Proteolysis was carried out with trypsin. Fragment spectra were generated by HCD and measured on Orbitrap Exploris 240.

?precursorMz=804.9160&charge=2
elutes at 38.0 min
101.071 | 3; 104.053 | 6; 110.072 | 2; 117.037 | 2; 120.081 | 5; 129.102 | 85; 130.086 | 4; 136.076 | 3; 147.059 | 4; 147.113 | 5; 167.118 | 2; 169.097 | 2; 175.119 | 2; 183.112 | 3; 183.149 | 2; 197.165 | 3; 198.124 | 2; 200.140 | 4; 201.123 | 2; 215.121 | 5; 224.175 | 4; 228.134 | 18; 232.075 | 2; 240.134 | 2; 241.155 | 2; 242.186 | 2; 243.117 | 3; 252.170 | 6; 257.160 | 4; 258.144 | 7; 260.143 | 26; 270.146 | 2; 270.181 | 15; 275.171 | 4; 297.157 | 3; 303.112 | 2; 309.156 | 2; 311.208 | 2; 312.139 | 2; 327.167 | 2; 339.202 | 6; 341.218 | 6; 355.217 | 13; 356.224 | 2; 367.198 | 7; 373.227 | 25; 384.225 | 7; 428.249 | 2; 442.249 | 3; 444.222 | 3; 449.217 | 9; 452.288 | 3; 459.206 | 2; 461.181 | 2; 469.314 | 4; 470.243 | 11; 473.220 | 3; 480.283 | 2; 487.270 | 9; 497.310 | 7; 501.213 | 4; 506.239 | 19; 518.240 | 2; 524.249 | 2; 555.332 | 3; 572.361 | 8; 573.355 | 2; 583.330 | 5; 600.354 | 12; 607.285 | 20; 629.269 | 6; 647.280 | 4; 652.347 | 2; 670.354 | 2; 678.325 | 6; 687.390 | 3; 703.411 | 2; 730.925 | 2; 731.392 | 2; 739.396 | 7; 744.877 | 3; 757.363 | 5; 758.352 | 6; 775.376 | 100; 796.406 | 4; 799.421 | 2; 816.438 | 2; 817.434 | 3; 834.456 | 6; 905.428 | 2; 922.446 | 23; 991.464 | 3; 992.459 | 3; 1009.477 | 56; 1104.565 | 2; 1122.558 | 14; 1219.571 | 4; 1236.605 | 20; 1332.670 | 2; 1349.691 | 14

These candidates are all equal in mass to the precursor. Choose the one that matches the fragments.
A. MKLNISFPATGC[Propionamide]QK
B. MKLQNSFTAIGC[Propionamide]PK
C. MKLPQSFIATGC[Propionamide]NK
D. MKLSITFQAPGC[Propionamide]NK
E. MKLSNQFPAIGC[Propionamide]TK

Best fit: A

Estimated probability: 90%
Fragment annotation: 101.071: imm Q, 104.053: imm M, 120.081: imm F, 129.102: y(1)-H2O, 130.086: y(1)-NH3, 147.113: y(1), 169.097: PA internal, 183.112: IS-H2O internal, 200.140: LN-CO internal, 201.123: IS internal, 228.134: LN internal, 232.075: GC[Propionamide] internal, 242.186: KL internal, 243.117: b(2)-NH3, 257.160: y(2)-H2O, 258.144: y(2)-NH3, 260.143: b(2), 270.146: PAT internal, 275.171: y(2), 303.112: C[Propionamide]Q internal, 327.167: PATG internal, 341.218: LNI internal, 355.217: b(3)-H2O, 373.227: b(3), 428.249: LNIS internal, 449.217: y(3), 461.181: TGC[Propionamide]Q internal, 469.314: KLNI internal, 470.243: b(4)-NH3, 487.270: b(4), 501.213: PATGC[Propionamide] internal, 506.239: y(4), 572.361: a(5), 583.330: b(5)-NH3, 600.354: b(5), 607.285: y(5), 629.269: PATGC[Propionamide]Q internal, 670.354: b(6)-NH3, 678.325: y(6), 687.390: b(6), 739.396: y(13) 2+, 757.363: y(7)-H2O, 758.352: y(7)-NH3, 775.376: y(7), 796.406: p-NH3 2+, 816.438: b(7)-H2O, 817.434: b(7)-NH3, 834.456: b(7), 922.446: y(8), 991.464: y(9)-H2O, 992.459: y(9)-NH3, 1009.477: y(9), 1122.558: y(10), 1219.571: y(11)-NH3, 1236.605: y(11), 1332.670: y(12)-NH3, 1349.691: y(12)